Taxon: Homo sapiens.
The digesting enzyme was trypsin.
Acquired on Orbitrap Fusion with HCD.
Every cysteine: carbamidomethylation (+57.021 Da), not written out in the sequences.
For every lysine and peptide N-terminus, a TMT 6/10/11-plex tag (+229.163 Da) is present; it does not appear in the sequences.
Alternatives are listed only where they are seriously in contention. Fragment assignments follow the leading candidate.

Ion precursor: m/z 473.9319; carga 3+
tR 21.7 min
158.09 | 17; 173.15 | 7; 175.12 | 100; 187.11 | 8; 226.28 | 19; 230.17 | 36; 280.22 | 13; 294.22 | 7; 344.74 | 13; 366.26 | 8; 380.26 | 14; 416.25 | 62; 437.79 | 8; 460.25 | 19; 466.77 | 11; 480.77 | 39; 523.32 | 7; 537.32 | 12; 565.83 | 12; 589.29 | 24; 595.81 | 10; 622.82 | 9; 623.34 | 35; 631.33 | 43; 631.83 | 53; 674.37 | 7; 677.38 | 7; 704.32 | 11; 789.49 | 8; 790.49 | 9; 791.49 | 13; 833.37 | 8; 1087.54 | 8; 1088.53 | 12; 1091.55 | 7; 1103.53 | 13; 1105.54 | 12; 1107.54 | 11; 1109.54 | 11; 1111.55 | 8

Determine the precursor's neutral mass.
1418.774 Da [(m/z − 1.00728) × 3].

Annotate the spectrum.
175.12 is y1+; 460.25 is y4+; 589.29 is y5+; 704.32 is y6+; 833.37 is y7+; 294.22 is b1++; 416.25 is b3++; 480.77 is b4++; 537.32 is b5++; 565.83 is b6++; 623.34 is b7++; 158.09 is y1-NH3+; 230.17 is intact tag

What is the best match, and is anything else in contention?
KEDELGDR (99%)

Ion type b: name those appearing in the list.
b1, b3, b4, b5, b6 and b7.

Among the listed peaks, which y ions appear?
y1, y4, y5, y6 and y7.

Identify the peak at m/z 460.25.
That's y4+ at m/z 460.25, in other words the last 4 residues (LGDR), charge 1+.